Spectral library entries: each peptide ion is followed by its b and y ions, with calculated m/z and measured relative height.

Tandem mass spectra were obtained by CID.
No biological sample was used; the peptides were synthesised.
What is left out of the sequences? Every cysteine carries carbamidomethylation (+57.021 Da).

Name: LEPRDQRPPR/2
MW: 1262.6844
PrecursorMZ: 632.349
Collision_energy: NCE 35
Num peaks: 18
272.172 1 y2
306.161 1 b5^2
327.196 2 y5^2
369.224 9 y3
370.190 2 b6^2
448.241 1 b7^2
462.760 1 y7^2
496.288 4 b4
511.286 100 y8^2
545.294 9 b9^2
611.315 46 b5
653.384 21 y5
739.373 1 b6
768.411 4 y6
895.474 6 b7
924.512 1 y7
992.527 1 b8
1089.580 1 b9

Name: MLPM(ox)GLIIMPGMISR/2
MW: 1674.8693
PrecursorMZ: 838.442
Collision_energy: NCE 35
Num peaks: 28
245.132 1 b2
262.151 1 y2
342.185 1 b3
375.235 3 y3
396.199 1 y7^2
489.220 3 b4
506.276 3 y4
509.283 2 y9^2
546.241 17 b5
563.297 4 y5
594.336 3 y11^2
659.326 43 b6
660.350 100 y6
667.853 2 y12^2
716.380 49 y13^2
772.410 64 b7
791.390 82 y7
885.494 42 b8
904.474 91 y8
1016.534 43 b9
1017.558 89 y9
1130.642 49 y10
1170.608 1 b11
1187.664 1 y11
1301.649 8 b12
1414.733 2 b13
1431.752 6 y13
1501.765 3 b14

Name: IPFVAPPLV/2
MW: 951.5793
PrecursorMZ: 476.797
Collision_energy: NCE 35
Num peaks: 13
211.144 1 b2
231.170 1 y2
328.223 2 y3
358.213 1 b3
425.276 33 y4
457.281 4 b4
496.313 4 y5
528.318 33 b5
595.381 1 y6
625.371 8 b6
722.424 1 b7
742.450 1 y7
835.508 100 b8

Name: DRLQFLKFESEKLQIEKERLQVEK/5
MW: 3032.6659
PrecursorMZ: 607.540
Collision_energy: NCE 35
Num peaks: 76
188.116 1 y3^2
252.145 1 y4^2
257.143 1 b4^2
258.161 3 y6^3
272.135 2 b2
276.155 2 y2
301.175 1 y7^3
301.180 1 b7^3
308.687 1 y5^2
330.677 2 b5^2
350.203 1 b8^3
375.224 2 y3
385.219 2 b3
386.737 3 y6^2
386.887 3 y9^3
387.219 3 b6^2
393.217 1 b9^3
422.228 1 b10^3
424.582 1 y10^3
451.259 3 y7^2
451.266 3 b7^2
465.242 1 b11^3
467.268 4 y11^3
503.282 2 y4
507.940 2 b12^3
513.278 15 b4
515.306 23 y8^2
524.801 17 b8^2
545.635 15 b13^3
547.661 14 y13^3
579.828 16 y9^2
588.321 6 b14^3
589.322 12 b9^2
590.676 5 y14^3
616.366 5 y5
619.686 28 y15^3
632.838 6 b10^2
636.370 36 y10^2
660.346 32 b5
662.700 16 y16^3
669.030 6 b16^3
697.359 12 b11^2
700.399 34 y11^2
711.723 100 y17^3
711.728 100 b17^3
754.422 44 y18^3
754.742 44 b18^3
756.941 33 y12^2
761.407 35 b12^2
772.468 4 y6
773.430 57 b6
792.116 9 y19^3
806.776 2 b19^3
817.949 7 b13^2
820.988 9 y13^2
844.471 1 b20^3
881.978 7 b14^2
885.510 4 y14^2
901.510 18 y7
901.525 18 b7
921.520 3 y22^3
929.026 20 y15^2
938.520 2 b15^2
973.554 1 y23^3
993.547 14 y16^2
1003.041 5 b16^2
1029.605 1 y8
1048.594 1 b8
1067.081 7 y17^2
1067.089 7 b17^2
1158.648 1 y9
1177.636 1 b9
1264.668 1 b10
1271.732 1 y10
1393.711 1 b11
1399.790 1 y11

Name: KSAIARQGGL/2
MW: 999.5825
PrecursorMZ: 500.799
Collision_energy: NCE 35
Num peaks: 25
189.123 1 y2
216.134 4 b2
236.150 1 b5^2
246.145 1 y3
287.171 2 b3
301.174 1 y6^2
314.200 1 b6^2
357.716 2 y7^2
374.203 2 y4
378.230 3 b7^2
393.235 1 y8^2
400.255 7 b4
406.741 4 b8^2
435.251 12 b9^2
436.751 1 y9^2
471.293 5 b5
530.305 14 y5
601.342 49 y6
627.394 6 b6
714.426 22 y7
755.452 1 b7
785.463 45 y8
812.474 1 b8
869.495 1 b9
872.495 100 y9

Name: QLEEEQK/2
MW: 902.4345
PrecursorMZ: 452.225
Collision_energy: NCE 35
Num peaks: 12
147.113 23 y1
242.150 12 b2
275.171 25 y2
331.653 19 y5^2
371.193 31 b3
388.195 30 y6^2
404.214 76 y3
500.235 11 b4
533.257 100 y4
662.299 35 y5
757.336 20 b6
775.383 1 y6

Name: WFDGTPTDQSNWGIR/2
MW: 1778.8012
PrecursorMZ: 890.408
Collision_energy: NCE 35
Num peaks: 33
288.203 1 y2
334.155 3 b2
345.224 4 y3
430.722 1 y7^2
449.182 4 b3
488.236 1 y8^2
506.203 1 b4
531.304 4 y4
587.286 8 y10^2
607.251 11 b5
637.810 1 y11^2
645.347 3 y5
666.321 1 y12^2
704.304 1 b6
723.834 7 y13^2
732.379 8 y6
797.368 2 y14^2
805.352 1 b7
860.437 14 y7
920.378 5 b8
975.464 7 y8
1048.437 2 b9
1076.512 2 y9
1135.469 1 b10
1173.565 100 y10
1249.512 2 b11
1274.612 4 y11
1331.634 8 y12
1435.591 2 b12
1446.661 10 y13
1492.613 1 b13
1593.729 1 y14
1605.697 2 b14

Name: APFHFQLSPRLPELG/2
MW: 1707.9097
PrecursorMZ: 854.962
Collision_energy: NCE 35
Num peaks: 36
316.166 1 b3
318.166 1 y3
391.232 1 y7^2
415.219 9 y4
421.221 1 b7^2
453.224 14 b4
491.290 1 y9^2
513.264 1 b9^2
528.303 4 y5
555.319 2 y10^2
591.314 3 b10^2
600.293 21 b5
628.854 1 y11^2
647.856 3 b11^2
684.404 8 y6
696.383 6 b12^2
697.383 60 y12^2
728.352 20 b6
760.904 45 b13^2
770.917 26 y13^2
781.457 100 y7
817.446 54 b14^2
819.444 25 y14^2
841.436 35 b7
868.489 72 y8
928.468 36 b8
981.573 39 y9
1025.520 2 b9
1109.631 49 y10
1181.621 8 b10
1256.700 47 y11
1294.705 18 b11
1391.758 1 b12
1393.759 10 y12
1520.801 1 b13
1540.827 5 y13

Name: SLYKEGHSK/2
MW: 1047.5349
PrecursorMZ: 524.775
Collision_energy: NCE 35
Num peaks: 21
201.123 14 b2
234.145 14 y2
279.138 1 y5^2
311.166 2 b5^2
343.185 11 y6^2
364.187 8 b3
371.204 3 y3
408.206 5 b7^2
424.717 100 y7^2
428.225 18 y4
451.722 24 b8^2
481.259 18 y8^2
492.282 23 b4
557.268 30 y5
621.324 11 b5
678.346 7 b6
685.363 36 y6
815.405 23 b7
848.426 41 y7
902.437 21 b8
961.510 3 y8

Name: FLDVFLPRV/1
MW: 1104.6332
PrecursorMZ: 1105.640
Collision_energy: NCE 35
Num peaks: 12
371.240 3 y3
376.187 2 b3
475.255 1 b4
484.324 1 y4
622.324 3 b5
631.393 26 y5
730.461 100 y6
735.408 2 b6
832.460 1 b7
845.488 4 y7
958.572 1 y8
988.561 6 b8

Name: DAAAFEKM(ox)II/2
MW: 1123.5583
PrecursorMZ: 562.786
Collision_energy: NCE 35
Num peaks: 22
187.071 3 b2
245.186 7 y2
258.108 6 b3
325.183 1 y5^2
329.146 9 b4
367.179 1 b7^2
392.221 2 y3
434.236 2 y7^2
440.697 28 b8^2
469.754 5 y8^2
476.214 8 b5
497.239 100 b9^2
520.316 6 y4
605.257 5 b6
649.359 8 y5
733.352 2 b7
796.427 17 y6
867.464 7 y7
880.387 41 b8
938.502 2 y8
993.471 34 b9
1009.539 1 y9